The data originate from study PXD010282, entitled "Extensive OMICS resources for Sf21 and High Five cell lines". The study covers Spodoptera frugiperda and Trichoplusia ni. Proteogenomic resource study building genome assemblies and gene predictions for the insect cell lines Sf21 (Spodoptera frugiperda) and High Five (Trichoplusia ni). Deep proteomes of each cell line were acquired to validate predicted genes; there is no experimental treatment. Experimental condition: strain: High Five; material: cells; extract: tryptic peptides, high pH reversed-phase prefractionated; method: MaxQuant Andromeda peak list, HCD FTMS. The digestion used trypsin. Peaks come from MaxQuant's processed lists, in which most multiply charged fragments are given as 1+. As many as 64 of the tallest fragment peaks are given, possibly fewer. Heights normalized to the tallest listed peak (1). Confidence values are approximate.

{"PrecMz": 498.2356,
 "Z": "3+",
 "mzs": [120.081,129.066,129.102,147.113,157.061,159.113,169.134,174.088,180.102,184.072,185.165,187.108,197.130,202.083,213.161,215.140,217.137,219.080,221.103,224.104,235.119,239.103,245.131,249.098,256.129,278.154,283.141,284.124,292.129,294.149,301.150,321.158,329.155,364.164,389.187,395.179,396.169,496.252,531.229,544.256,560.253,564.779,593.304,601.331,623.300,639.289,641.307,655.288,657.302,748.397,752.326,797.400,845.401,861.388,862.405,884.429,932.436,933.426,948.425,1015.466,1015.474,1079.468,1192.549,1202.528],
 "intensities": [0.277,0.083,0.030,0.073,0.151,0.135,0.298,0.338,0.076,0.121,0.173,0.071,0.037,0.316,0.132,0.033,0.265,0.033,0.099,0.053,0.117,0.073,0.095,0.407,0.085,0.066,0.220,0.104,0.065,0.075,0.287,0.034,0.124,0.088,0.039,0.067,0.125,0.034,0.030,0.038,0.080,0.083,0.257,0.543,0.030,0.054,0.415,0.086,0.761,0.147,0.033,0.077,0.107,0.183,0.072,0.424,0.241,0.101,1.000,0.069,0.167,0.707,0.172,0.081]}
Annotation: 948.43 -> y8; 657.30 -> y5; 1079.47 -> y9; 884.43 -> y8-64; 174.09 -> a2; 202.08 -> b2; 301.15 -> b3; 120.08 -> imm F; 217.14 -> int LM-28; 593.30 -> y5-64; 283.14 -> b3-18; 861.39 -> y7; 185.17 -> int VL-28; 1192.55 -> y10; 159.11 -> int SV-28; 213.16 -> int VL; 329.16 -> y5(2+); 184.07 -> b2-18; 235.12 -> int PH; 284.12 -> b3-17; 245.13 -> int LM; 364.16 -> int PHE; 560.25 -> y4; 294.15 -> y2; 147.11 -> y1; 187.11 -> int SV; 1015.47 -> y9-64; 292.13 -> int SGF; 639.29 -> y5-18; 389.19 -> int LMSG; 496.25 -> y4-64; 219.08 -> int MS; 531.23 -> y9-18(2+); 129.10 -> y1-18
Potential peptides:
  NSVLMSGFPHEM[Oxidation]K | weak
  NSVIMSGFPHEM[Oxidation]K | very weak
I/L variants: identical fragment masses.